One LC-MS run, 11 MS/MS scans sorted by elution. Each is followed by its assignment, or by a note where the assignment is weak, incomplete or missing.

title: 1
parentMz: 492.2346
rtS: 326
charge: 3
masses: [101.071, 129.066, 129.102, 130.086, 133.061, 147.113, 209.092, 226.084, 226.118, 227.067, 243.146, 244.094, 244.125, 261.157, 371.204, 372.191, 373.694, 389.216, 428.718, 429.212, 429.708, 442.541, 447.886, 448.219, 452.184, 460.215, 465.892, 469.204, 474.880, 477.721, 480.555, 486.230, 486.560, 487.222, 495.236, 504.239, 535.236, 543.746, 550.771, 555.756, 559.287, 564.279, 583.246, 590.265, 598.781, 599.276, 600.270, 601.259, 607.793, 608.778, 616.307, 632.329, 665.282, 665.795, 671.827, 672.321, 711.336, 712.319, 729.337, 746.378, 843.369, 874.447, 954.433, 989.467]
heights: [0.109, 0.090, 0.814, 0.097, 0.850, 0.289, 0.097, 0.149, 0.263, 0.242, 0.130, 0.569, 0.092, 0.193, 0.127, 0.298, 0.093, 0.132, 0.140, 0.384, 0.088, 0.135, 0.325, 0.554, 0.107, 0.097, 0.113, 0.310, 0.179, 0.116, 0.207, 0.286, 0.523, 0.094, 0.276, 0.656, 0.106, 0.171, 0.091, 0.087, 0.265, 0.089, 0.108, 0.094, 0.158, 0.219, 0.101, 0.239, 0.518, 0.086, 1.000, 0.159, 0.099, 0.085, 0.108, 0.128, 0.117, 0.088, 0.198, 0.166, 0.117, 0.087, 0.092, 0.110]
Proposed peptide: DQNKDQNKDQNK [firm]
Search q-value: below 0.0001
Annotated peaks: y_1 (147.113) | y_2 (261.157) | y_3 (389.216) | y_4 (504.239) | y_5 (632.329) | y_6 (746.378) | y_6(2+) (373.694) | y_7 (874.447) | y_8 (989.467) | y_8(2+) (495.236) | y_9(2+) (559.287) | y_10(2+) (616.307) | b_2 (244.094) | b_4 (486.230) | b_5 (601.259) | b_7 (843.369) | b_9(2+) (543.746) | y_1-H2O (129.102) | y_1-NH3 (130.086) | y_2-H2O (243.146) | y_2-NH3 (244.125) | y_3-H2O (371.204) | y_3-NH3 (372.191) | y_4-NH3 (487.222) | y_7-H2O(2+) (428.718) | y_7-NH3(2+) (429.212) | y_9-NH3(2+) (550.771) | y_10-NH3(2+) (607.793) | y_11-NH3(2+) (671.827) | b_2-H2O (226.084) | b_2-NH3 (227.067) | b_4-NH3 (469.204) | b_5-H2O (583.246) | b_8-NH3 (954.433) | b_8-NH3(2+) (477.721) | b_9-NH3(2+) (535.236) | precursor-NH3(3+) (486.560) | immonium Q (101.071)

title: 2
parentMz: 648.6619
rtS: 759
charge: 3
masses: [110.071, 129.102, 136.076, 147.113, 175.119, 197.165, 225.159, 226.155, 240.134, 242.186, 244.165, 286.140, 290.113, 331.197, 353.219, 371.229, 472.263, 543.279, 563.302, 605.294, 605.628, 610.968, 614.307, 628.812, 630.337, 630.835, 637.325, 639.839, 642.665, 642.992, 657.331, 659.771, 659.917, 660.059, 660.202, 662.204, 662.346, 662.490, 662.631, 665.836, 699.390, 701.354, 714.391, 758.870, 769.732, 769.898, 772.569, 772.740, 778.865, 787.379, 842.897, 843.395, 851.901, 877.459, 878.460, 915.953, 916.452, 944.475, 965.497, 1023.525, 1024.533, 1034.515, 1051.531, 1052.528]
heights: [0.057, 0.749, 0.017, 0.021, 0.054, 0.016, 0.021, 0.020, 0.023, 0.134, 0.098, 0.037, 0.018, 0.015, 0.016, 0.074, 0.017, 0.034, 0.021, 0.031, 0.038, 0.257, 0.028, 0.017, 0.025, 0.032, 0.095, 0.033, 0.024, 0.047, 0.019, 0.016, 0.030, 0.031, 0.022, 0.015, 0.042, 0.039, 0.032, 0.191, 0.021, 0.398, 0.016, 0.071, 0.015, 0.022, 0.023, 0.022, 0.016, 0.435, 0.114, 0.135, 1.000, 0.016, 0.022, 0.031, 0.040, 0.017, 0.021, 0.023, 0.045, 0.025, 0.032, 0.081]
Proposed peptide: LKEGDAGPNTGGMGAVASRR [good]
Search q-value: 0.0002
Annotated peaks: y_1 (175.119) | y_13(2+) (637.325) | y_14(2+) (665.836) | y_15(2+) (701.354) | y_16(2+) (758.870) | y_17(2+) (787.379) | y_18(2+) (851.901) | y_19(2+) (915.953) | y_19(3+) (610.968) | b_2 (242.186) | b_3 (371.229) | b_5 (543.279) | y_4-NH3 (472.263) | y_7-NH3 (699.390) | y_10-NH3 (944.475) | y_13-NH3(2+) (628.812) | y_17-NH3(2+) (778.865) | y_18-H2O(2+) (842.897) | y_18-NH3(2+) (843.395) | b_2-NH3 (225.159) | b_3-H2O (353.219) | precursor-H2O(3+) (642.665) | precursor-NH3(3+) (642.992) | y_19(2+) isotope (916.452)

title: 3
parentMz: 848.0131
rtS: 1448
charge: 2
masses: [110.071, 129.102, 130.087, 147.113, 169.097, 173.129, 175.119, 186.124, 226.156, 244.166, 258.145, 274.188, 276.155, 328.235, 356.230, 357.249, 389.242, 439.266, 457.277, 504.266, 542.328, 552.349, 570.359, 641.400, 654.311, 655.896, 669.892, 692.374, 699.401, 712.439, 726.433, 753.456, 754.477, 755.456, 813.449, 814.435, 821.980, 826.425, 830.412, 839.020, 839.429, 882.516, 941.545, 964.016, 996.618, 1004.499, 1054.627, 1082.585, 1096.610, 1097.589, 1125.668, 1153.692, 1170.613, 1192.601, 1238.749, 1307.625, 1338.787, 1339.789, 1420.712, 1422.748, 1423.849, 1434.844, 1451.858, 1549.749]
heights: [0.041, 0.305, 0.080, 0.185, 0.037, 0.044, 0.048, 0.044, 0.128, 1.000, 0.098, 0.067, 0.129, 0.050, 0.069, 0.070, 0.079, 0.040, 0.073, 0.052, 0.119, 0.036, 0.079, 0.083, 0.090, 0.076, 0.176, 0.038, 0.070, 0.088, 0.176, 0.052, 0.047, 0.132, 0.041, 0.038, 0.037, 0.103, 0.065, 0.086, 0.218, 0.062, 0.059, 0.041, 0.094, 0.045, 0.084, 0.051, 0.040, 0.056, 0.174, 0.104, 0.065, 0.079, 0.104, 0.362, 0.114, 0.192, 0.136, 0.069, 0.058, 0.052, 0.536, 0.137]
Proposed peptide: GKGLTIENKIVGGAIPK [firm]
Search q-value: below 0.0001
Annotated peaks: y_1 (147.113) | y_2 (244.166) | y_3 (357.249) | y_6 (542.328) | y_7 (641.400) | y_8 (754.477) | y_10 (996.618) | y_11 (1125.668) | y_12 (1238.749) | y_13 (1339.789) | y_15(2+) (755.456) | b_2 (186.124) | b_4 (356.230) | b_5 (457.277) | b_6 (570.359) | b_7 (699.401) | b_8 (813.449) | b_9 (941.545) | b_10 (1054.627) | b_11 (1153.692) | b_14 (1338.787) | b_14(2+) (669.892) | b_15 (1451.858) | b_15(2+) (726.433) | y_1-H2O (129.102) | y_1-NH3 (130.087) | y_2-H2O (226.156) | b_2-NH3 (169.097) | b_5-H2O (439.266) | b_6-H2O (552.349) | b_15-NH3 (1434.844) | a_4 (328.235)
Probably co-isolated: TSSLFRGVSQEDIEK, 2+, precursor 848.43. Ions: y_2 (276.155) | y_3 (389.242) | y_4 (504.266) | b_6 (692.374) | b_11 (1192.601) | b_12 (1307.625) | b_13 (1420.712) | b_14 (1549.749)

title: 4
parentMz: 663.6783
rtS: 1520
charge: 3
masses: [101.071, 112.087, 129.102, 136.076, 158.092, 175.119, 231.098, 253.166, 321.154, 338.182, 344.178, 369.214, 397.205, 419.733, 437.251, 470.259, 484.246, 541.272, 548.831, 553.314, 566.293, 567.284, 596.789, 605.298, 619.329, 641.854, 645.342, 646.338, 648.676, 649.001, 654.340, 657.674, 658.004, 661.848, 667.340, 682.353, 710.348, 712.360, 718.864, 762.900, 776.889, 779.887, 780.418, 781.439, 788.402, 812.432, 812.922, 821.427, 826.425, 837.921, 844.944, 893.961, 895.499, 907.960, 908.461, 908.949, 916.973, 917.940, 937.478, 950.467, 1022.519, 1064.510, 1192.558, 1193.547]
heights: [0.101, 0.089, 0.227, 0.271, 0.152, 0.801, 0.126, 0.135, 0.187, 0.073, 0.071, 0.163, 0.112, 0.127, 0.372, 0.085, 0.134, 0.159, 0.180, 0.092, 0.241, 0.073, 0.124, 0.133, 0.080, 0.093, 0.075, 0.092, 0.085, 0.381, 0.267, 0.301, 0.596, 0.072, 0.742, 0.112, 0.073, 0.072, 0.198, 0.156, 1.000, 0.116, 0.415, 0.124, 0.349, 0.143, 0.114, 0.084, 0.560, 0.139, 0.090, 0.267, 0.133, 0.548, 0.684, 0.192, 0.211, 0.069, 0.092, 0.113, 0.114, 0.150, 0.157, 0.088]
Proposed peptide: (pyro)-QTAIRERENQLTEVYR [firm]
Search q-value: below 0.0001
Annotated peaks: y_1 (175.119) | y_2 (338.182) | y_3 (437.251) | y_4 (566.293) | y_5 (667.340) | y_6 (780.418) | y_8 (1022.519) | y_10(2+) (654.340) | y_11(2+) (718.864) | b_4 (397.205) | b_5 (553.314) | b_6 (682.353) | b_7(2+) (419.733) | b_8(2+) (484.246) | b_9(2+) (541.272) | b_10(2+) (605.298) | b_11(2+) (661.848) | b_12(2+) (712.360) | b_13(2+) (776.889) | b_14(2+) (826.425) | b_15(2+) (907.960) | y_1-NH3 (158.092) | y_2-NH3 (321.154) | y_9-H2O(2+) (567.284) | y_10-H2O(2+) (645.342) | y_11-NH3(2+) (710.348) | y_12-NH3(2+) (788.402) | y_13-NH3(2+) (844.944) | b_7-NH3 (821.427) | b_8-NH3 (950.467) | b_9-NH3 (1064.510) | b_10-NH3 (1192.558) | b_10-NH3(2+) (596.789) | a_4 (369.214) | precursor-H2O(3+) (657.674) | precursor-NH3(3+) (658.004) | int. TE (231.098) | immonium Q (101.071) | immonium R-NH3 (112.087) | immonium Y (136.076) | b_15(2+) isotope (908.461)

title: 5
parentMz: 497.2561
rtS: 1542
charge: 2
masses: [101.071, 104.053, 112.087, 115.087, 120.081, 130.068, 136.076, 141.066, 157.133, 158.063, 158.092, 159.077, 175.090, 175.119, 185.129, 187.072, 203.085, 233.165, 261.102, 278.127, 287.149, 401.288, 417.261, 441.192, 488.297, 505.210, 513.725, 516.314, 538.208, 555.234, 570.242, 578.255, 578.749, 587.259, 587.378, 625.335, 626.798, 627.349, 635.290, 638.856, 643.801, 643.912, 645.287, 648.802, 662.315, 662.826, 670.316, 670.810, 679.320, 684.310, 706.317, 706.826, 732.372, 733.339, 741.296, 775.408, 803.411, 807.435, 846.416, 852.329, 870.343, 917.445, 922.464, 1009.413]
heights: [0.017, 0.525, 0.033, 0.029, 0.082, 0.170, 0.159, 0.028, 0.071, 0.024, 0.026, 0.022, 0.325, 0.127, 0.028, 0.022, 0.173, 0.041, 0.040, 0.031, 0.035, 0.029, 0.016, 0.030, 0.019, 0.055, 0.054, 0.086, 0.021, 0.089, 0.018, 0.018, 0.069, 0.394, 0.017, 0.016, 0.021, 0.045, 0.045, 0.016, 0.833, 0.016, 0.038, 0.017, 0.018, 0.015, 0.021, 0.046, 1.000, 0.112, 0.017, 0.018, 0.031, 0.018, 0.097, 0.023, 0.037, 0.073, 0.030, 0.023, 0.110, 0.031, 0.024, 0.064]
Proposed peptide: ADYQDLIR [good]
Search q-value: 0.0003
Annotated peaks: y_1 (175.119) | y_3 (401.288) | y_4 (516.314) | y_6 (807.435) | y_7 (922.464) | b_2 (187.072) | y_1-NH3 (158.092) | y_5-NH3 (627.349) | a_2 (159.077) | immonium Q (101.071) | immonium R-NH3 (112.087) | immonium Y (136.076)
Probably co-isolated: MALFREGENYCR, 3+, precursor 496.90. Ions: b_2 (203.085) | y_2 (278.127) | y_3 (441.192) | y_4 (555.234) | y_6 (741.296) | y_7 (870.343)

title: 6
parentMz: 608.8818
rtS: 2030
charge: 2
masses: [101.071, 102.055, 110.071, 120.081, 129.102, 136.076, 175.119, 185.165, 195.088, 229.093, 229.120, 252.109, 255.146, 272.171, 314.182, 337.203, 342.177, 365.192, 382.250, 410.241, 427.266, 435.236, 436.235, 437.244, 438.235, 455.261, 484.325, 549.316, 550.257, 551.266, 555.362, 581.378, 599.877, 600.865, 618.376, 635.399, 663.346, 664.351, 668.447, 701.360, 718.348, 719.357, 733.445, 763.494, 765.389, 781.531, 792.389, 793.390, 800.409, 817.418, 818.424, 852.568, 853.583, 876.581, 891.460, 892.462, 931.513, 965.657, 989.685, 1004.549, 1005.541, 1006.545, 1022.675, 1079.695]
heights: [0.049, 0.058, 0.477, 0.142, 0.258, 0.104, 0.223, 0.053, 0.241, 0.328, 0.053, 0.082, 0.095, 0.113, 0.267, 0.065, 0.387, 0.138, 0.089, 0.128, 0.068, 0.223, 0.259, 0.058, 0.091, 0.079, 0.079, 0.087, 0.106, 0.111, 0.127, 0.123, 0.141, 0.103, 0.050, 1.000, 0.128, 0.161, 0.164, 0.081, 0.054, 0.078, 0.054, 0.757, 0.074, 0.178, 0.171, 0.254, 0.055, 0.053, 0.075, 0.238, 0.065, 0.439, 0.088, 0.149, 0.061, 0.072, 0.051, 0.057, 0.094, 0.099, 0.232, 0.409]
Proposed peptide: HGGLALLAPLVR [firm]
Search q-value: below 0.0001
Annotated peaks: y_1 (175.119) | y_4 (484.325) | y_5 (555.362) | y_6 (668.447) | y_7 (781.531) | y_8 (852.568) | y_9 (965.657) | y_10 (1022.675) | y_11 (1079.695) | b_2 (195.088) | b_3 (252.109) | b_4 (365.192) | b_5 (436.235) | b_6 (549.316) | precursor-H2O(2+) (599.877) | immonium H (110.071)
Probably co-isolated: EAQKNFVLVELDYPR, 3+, precursor 607.66. Ions: y_2 (272.171) | y_3 (435.236) | y_5 (663.346) | y_6 (792.389) | b_7 (817.418) | y_7 (891.460) | y_8 (1004.549)

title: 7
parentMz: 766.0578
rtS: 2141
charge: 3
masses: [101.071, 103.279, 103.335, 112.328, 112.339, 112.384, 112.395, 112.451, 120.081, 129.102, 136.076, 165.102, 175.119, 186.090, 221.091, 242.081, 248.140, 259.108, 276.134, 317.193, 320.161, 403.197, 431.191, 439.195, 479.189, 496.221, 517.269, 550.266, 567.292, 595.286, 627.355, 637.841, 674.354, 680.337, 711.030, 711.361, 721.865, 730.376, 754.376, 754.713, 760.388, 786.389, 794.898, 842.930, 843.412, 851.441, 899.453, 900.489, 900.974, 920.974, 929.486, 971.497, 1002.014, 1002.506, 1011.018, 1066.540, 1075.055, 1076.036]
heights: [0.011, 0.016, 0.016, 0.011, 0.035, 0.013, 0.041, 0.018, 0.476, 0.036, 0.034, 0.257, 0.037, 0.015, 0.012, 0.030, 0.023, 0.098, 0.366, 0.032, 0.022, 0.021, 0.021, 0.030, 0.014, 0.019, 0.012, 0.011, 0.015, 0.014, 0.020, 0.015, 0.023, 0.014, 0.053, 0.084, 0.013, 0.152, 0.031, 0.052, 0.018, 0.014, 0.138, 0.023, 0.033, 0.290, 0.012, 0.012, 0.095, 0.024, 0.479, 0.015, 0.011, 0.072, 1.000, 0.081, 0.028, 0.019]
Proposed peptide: FQYGVLEGQFRKYYAEAAR [firm]
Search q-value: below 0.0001
Annotated peaks: y_1 (175.119) | y_3 (317.193) | y_5 (517.269) | y_6 (680.337) | y_8 (971.497) | y_10(2+) (637.841) | y_12(2+) (730.376) | y_13(2+) (794.898) | y_14(2+) (851.441) | y_15(2+) (900.974) | y_16(2+) (929.486) | y_17(2+) (1011.018) | y_18(2+) (1075.055) | b_2 (276.134) | b_3 (439.195) | b_4 (496.221) | b_5 (595.286) | y_12-NH3(2+) (721.865) | y_13-NH3(2+) (786.389) | y_14-NH3(2+) (842.930) | y_16-NH3(2+) (920.974) | y_17-H2O(2+) (1002.014) | y_17-NH3(2+) (1002.506) | y_18-NH3(2+) (1066.540) | b_2-NH3 (259.108) | b_4-NH3 (479.189) | a_2 (248.140) | a_5 (567.292) | precursor-NH3(3+) (760.388) | int. YG (221.091) | int. YGV (320.161) | immonium Q (101.071) | immonium F (120.081) | immonium Y (136.076)

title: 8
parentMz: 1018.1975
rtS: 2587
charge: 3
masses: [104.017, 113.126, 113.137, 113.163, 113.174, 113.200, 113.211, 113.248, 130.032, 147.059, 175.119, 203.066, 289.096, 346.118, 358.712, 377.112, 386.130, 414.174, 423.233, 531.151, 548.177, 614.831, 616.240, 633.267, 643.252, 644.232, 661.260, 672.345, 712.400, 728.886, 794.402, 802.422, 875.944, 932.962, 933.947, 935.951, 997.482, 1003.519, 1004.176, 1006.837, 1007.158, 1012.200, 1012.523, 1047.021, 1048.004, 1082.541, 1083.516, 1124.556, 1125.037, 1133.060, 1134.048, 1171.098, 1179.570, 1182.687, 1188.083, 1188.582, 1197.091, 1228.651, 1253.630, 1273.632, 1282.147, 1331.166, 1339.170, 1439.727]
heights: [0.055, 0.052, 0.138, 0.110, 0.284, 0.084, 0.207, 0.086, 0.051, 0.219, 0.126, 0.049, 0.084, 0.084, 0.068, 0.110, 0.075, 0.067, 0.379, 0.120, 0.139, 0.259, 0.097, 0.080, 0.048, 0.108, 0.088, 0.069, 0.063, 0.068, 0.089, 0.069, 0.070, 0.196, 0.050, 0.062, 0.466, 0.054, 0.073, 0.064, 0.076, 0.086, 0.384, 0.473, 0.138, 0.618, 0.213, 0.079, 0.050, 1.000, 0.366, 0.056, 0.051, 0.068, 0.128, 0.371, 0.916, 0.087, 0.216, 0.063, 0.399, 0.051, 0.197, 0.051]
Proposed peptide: IAREIEKTLQPWMSVFYDETGAVGRR [tentative]
Annotated peaks: y_1 (175.119) | y_7(2+) (358.712) | y_8(2+) (423.233) | y_16(2+) (935.951) | y_20(2+) (1171.098) | b_6 (712.400) | b_10 (1182.687) | b_25(2+) (1439.727) | y_18-NH3(2+) (1048.004) | precursor-H2O(3+) (1012.200) | precursor-NH3(3+) (1012.523)

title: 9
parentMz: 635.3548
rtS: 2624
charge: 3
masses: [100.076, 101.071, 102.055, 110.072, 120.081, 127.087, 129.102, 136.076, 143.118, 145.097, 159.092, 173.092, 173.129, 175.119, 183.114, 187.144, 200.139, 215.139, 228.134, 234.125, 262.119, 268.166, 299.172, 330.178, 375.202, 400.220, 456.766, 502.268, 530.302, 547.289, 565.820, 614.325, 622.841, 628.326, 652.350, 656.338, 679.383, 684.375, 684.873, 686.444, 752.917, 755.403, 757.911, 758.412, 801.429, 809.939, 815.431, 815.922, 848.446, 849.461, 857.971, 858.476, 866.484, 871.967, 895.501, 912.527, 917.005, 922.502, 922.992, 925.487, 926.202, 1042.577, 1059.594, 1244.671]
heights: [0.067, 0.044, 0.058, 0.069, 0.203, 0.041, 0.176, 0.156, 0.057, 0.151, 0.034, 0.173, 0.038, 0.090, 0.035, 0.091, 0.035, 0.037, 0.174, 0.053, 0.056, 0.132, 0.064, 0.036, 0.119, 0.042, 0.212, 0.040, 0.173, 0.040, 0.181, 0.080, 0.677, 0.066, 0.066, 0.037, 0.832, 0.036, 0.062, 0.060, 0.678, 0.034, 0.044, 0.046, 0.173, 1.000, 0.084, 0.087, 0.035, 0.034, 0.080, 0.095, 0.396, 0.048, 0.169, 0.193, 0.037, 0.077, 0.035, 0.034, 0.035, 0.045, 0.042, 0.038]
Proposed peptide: ATLNFLNAFPEEIRLR [firm]
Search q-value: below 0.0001
Annotated peaks: y_1 (175.119) | y_7 (912.527) | y_7(2+) (456.766) | y_8 (1059.594) | y_8(2+) (530.302) | y_9(2+) (565.820) | y_10 (1244.671) | y_10(2+) (622.841) | y_11(2+) (679.383) | y_12(2+) (752.917) | y_13(2+) (809.939) | y_14(2+) (866.484) | y_15(2+) (917.005) | b_2 (173.092) | b_4 (400.220) | b_5 (547.289) | y_7-NH3 (895.501) | y_8-NH3 (1042.577) | y_10-NH3(2+) (614.325) | y_13-NH3(2+) (801.429) | y_14-NH3(2+) (857.971) | b_3-H2O (268.166) | a_2 (145.097) | int. TL-CO (187.144) | int. LN-CO (200.139) | int. TL (215.139) | int. LN (228.134) | int. NF-CO (234.125) | int. NF (262.119) | int. LNA (299.172) | int. LNF (375.202) | immonium E (102.055) | immonium F (120.081) | y_14-NH3(2+) isotope (858.476)

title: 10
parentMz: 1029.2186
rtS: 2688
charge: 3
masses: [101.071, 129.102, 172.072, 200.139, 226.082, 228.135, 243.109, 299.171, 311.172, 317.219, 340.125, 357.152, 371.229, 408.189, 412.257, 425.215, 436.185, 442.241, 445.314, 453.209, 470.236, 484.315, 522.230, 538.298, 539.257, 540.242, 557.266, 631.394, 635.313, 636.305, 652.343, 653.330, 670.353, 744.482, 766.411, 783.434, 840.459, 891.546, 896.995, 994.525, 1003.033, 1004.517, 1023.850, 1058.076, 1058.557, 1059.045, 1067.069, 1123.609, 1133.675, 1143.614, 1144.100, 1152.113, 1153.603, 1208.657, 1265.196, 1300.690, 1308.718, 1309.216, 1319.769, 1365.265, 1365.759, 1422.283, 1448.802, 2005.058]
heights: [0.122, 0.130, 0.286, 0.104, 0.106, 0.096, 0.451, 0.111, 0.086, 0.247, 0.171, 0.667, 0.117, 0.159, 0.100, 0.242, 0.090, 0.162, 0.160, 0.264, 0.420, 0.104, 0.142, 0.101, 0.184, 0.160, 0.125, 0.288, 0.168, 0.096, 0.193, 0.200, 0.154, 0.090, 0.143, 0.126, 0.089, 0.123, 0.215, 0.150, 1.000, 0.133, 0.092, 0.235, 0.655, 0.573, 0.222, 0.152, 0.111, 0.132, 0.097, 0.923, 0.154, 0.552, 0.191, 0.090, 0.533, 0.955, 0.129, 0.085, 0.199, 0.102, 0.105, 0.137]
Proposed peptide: NGANISLLGIQPDGSSIEWNKFIWKGLK [firm]
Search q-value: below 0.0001
Annotated peaks: y_3 (317.219) | y_4 (445.314) | y_5 (631.394) | y_6 (744.482) | y_7 (891.546) | y_9 (1133.675) | y_10 (1319.769) | y_11 (1448.802) | y_15(2+) (896.995) | y_17 (2005.058) | y_17(2+) (1003.033) | y_18(2+) (1067.069) | y_19(2+) (1123.609) | y_20(2+) (1152.113) | y_21(2+) (1208.657) | y_22(2+) (1265.196) | y_23(2+) (1308.718) | y_24(2+) (1365.265) | y_25(2+) (1422.283) | b_2 (172.072) | b_3 (243.109) | b_4 (357.152) | b_5 (470.236) | b_6 (557.266) | b_7 (670.353) | b_8 (783.434) | b_9 (840.459) | y_1-H2O (129.102) | y_17-NH3(2+) (994.525) | y_18-NH3(2+) (1058.557) | y_20-NH3(2+) (1143.614) | b_3-NH3 (226.082) | b_4-NH3 (340.125) | b_5-NH3 (453.209) | b_6-H2O (539.257) | b_6-NH3 (540.242) | b_7-H2O (652.343) | b_7-NH3 (653.330) | b_8-NH3 (766.411) | a_5 (442.241) | int. NI-CO (200.139) | int. NI (228.135) | int. ANI (299.171) | int. SLLG (371.229) | int. LGIQ (412.257) | immonium Q (101.071) | y_23(2+) isotope (1309.216) | y_24(2+) isotope (1365.759)

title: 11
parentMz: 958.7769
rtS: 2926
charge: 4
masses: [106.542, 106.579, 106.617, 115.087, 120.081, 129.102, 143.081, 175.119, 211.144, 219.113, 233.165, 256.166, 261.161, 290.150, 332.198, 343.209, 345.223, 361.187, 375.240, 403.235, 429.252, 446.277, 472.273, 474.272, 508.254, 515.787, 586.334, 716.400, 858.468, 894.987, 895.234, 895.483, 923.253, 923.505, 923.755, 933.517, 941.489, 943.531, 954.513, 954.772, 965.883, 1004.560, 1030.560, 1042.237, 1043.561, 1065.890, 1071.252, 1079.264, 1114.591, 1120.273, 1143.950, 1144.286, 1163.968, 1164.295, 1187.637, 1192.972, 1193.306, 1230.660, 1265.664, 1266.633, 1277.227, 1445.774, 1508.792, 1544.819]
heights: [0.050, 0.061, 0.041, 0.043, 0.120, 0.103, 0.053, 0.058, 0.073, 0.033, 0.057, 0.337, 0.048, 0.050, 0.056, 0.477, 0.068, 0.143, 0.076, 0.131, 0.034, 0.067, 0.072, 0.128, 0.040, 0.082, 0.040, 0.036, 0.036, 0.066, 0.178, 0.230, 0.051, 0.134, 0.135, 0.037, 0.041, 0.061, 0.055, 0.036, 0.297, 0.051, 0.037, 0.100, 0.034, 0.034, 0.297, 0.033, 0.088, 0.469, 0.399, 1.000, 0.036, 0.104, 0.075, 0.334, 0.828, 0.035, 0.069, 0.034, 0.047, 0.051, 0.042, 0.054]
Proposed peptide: AAIFAFSNDPVVVRQLALARDVTAFESPFLKDPAR [good]
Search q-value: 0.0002
Annotated peaks: y_1 (175.119) | y_3 (343.209) | y_5 (586.334) | y_8 (943.531) | y_8(2+) (472.273) | y_9 (1030.560) | y_9(2+) (515.787) | y_25(3+) (933.517) | y_26(3+) (965.883) | y_28(3+) (1042.237) | y_29(3+) (1071.252) | y_30(3+) (1120.273) | y_31(3+) (1143.950) | y_32(3+) (1192.972) | y_32(4+) (894.987) | y_33(3+) (1230.660) | y_33(4+) (923.253) | b_2 (143.081) | b_3 (256.166) | b_4 (403.235) | b_5 (474.272) | b_32(3+) (1163.968) | y_19-H2O(2+) (1043.561) | a_2 (115.087) | a_4 (375.240) | a_5 (446.277) | precursor-NH3(4+) (954.513) | int. FA (219.113) | int. IF-CO (233.165) | int. IF (261.161) | int. AIF (332.198) | immonium F (120.081) | y_32(4+) isotope (895.234) | y_32(4+) 2nd isotope (895.483) | y_33(4+) isotope (923.505) | y_33(4+) 2nd isotope (923.755) | precursor-NH3(4+) isotope (954.772) | y_31(3+) isotope (1144.286) | b_32(3+) isotope (1164.295) | y_32(3+) isotope (1193.306)

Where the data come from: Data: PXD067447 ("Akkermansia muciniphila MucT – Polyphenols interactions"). Biological source: Akkermansia muciniphila ATCC BAA-835. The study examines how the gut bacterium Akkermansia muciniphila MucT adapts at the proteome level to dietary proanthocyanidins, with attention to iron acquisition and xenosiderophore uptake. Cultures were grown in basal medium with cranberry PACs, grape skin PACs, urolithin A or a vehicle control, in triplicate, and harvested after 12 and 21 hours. Sample conditions: strain: MucT (ATCC BAA-835); material: cells; medium: basal medium; treatment: vehicle control; time: 12 h. The proteins had been digested by trypsin. Mass spectrometer: Orbitrap Exploris 480. Fragmentation method: HCD.